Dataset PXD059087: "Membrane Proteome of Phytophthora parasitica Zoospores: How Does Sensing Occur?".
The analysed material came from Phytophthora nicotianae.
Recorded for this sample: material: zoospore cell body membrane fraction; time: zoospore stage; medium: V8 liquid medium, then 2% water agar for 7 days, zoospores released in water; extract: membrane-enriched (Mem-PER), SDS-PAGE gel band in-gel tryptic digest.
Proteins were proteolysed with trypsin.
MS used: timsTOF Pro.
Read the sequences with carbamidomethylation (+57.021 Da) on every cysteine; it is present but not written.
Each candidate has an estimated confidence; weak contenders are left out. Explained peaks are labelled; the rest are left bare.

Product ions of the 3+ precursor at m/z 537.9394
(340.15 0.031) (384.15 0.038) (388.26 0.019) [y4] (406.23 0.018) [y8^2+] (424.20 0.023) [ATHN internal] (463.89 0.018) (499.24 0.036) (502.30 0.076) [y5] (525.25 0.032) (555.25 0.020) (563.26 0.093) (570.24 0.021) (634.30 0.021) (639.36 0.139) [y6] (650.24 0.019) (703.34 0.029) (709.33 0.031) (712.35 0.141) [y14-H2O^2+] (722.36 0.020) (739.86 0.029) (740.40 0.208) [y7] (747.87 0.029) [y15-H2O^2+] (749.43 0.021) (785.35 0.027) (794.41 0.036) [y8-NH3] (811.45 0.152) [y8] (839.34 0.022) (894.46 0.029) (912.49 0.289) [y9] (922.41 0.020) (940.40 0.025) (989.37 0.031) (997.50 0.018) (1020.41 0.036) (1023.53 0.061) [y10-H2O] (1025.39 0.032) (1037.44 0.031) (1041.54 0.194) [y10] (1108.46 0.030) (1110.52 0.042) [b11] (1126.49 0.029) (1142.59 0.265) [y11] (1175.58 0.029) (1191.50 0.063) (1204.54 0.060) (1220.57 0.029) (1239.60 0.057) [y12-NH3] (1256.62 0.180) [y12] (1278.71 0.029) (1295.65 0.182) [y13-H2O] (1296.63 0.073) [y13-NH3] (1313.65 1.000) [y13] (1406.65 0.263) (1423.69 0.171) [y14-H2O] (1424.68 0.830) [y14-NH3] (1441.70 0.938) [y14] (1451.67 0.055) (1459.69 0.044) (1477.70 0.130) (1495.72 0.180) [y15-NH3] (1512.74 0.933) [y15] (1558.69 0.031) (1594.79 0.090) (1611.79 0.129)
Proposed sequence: VAQGNTETATHNAIGK - 0.99
PTMs: none | Chemical formula: C66H110N22O25 | Precursor mass error: -3.0 ppm | Explained intensity: 78% | Measured neutral mass: 1610.796 Da | Residues whose order the peaks leave open: A13-K16